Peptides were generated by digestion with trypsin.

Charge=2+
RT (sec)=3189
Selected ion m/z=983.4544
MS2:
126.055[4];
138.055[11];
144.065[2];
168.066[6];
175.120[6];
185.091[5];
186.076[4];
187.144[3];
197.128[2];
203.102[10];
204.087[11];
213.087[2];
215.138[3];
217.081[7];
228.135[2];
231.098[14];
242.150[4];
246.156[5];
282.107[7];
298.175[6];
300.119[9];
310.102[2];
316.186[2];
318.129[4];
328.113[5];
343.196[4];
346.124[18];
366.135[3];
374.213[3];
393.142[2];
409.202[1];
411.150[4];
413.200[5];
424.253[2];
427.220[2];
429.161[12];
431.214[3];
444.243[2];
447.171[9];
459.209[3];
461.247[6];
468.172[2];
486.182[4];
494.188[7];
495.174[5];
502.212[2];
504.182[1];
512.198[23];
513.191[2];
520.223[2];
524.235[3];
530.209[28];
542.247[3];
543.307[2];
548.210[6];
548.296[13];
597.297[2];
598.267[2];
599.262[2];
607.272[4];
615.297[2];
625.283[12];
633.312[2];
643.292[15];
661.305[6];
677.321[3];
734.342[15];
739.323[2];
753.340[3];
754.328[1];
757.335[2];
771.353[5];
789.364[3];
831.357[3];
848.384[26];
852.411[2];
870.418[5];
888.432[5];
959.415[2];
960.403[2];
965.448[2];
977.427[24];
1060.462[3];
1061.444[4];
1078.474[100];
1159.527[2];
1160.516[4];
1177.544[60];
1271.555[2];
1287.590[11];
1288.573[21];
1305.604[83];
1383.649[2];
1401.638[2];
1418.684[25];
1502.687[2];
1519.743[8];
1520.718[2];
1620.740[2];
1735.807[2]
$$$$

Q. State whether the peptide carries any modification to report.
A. No modifications to list.

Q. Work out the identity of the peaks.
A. y1 175.120 | internal TI-28 187.144 | internal TI-18 197.128 | a2 203.102 | b2-18 213.087 | internal TI 215.138 | internal DT 217.081 | internal QV 228.135 | b2 231.098 | internal IQ 242.150 | y2 246.156 | internal TTI-18 298.175 | internal TTI 316.186 | a3 318.129 | b3-18 328.113 | internal TIQ 343.196 | b3 346.124 | y3 374.213 | b4-18 429.161 | internal DTTI 431.214 | internal TTIQ 444.243 | b4 447.171 | y4 461.247 | b5-18 530.209 | a6 633.312 | b6-18 643.292 | b6 661.305 | y6 677.321 | y7 734.342 | b7-18 771.353 | b7 789.364 | y8-17 831.357 | y8 848.384 | b8-18 870.418 | b8 888.432 | y9-18 959.415 | y9-17 960.403 | y9 977.427 | y10-18 1060.462 | y10-17 1061.444 | y10 1078.474 | y11-18 1159.527 | y11-17 1160.516 | y11 1177.544 | y12-18 1287.590 | y12-17 1288.573 | y12 1305.604 | y13 1418.684 | y14 1519.743 | y16 1735.807

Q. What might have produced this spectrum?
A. TEDTTIQVTENGESSQAR
Probability correct: 0.99
Could also be: none close

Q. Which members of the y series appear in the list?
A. y1, y2, y3, y4, y6, y7, y8, y9, y10, y11, y12, y13, y14 and y16.